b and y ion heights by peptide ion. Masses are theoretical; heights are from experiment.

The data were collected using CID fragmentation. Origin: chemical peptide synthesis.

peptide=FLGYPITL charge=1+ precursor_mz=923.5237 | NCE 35
261.160 ... 0.003 (b2)
318.181 ... 0.029 (b3)
346.234 ... 0.005 (y3)
443.286 ... 1.000 (y4)
481.245 ... 0.057 (b4)
578.297 ... 0.047 (b5)
606.350 ... 0.061 (y5)
663.371 ... 0.212 (y6)
691.381 ... 0.338 (b6)
776.455 ... 0.016 (y7)
792.429 ... 0.286 (b7)

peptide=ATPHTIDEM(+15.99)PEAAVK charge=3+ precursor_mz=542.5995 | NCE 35
173.092 ... 0.048 (b2)
204.106 ... 0.001 (b4^2)
246.181 ... 0.011 (y2)
259.153 ... 0.019 (y5^2)
270.145 ... 0.001 (b3)
307.679 ... 0.192 (y6^2)
311.171 ... 0.020 (b6^2)
317.218 ... 0.013 (y3)
368.685 ... 0.015 (b7^2)
381.197 ... 0.084 (y7^2)
388.255 ... 0.031 (y4)
407.204 ... 0.014 (b4)
433.206 ... 0.035 (b8^2)
445.718 ... 0.067 (y8^2)
503.232 ... 0.077 (y9^2)
506.724 ... 0.365 (b9^2)
508.251 ... 0.004 (b5)
517.298 ... 0.021 (y5)
555.250 ... 0.001 (b10^2)
559.774 ... 0.005 (y10^2)
610.297 ... 0.023 (y11^2)
614.351 ... 0.716 (y6)
619.772 ... 0.009 (b11^2)
621.336 ... 0.042 (b6)
655.290 ... 0.010 (b12^2)
678.827 ... 0.004 (y12^2)
690.809 ... 0.026 (b13^2)
727.353 ... 1.000 (y13^2)
736.362 ... 0.100 (b7)
740.343 ... 0.043 (b14^2)
761.386 ... 0.035 (y7)
777.877 ... 0.006 (y14^2)
865.405 ... 0.054 (b8)
890.429 ... 0.011 (y8)
1005.456 ... 0.011 (y9)
1012.440 ... 0.040 (b9)
1118.540 ... 0.001 (y10)
1219.588 ... 0.002 (y11)
1238.536 ... 0.001 (b11)

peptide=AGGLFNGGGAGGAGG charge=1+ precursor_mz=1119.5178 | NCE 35
318.141 ... 0.003 (y5)
389.178 ... 0.028 (y6)
446.199 ... 0.085 (y7)
446.240 ... 0.085 (b5)
503.221 ... 0.117 (y8)
560.242 ... 0.445 (y9)
560.283 ... 0.445 (b6)
617.304 ... 0.065 (b7)
674.285 ... 0.504 (y10)
674.326 ... 0.504 (b8)
731.347 ... 0.075 (b9)
802.384 ... 0.339 (b10)
821.354 ... 0.502 (y11)
859.406 ... 0.258 (b11)
916.427 ... 0.240 (b12)
934.438 ... 0.161 (y12)
987.464 ... 1.000 (b13)
991.459 ... 0.459 (y13)
1044.486 ... 0.527 (b14)
1048.481 ... 0.062 (y14)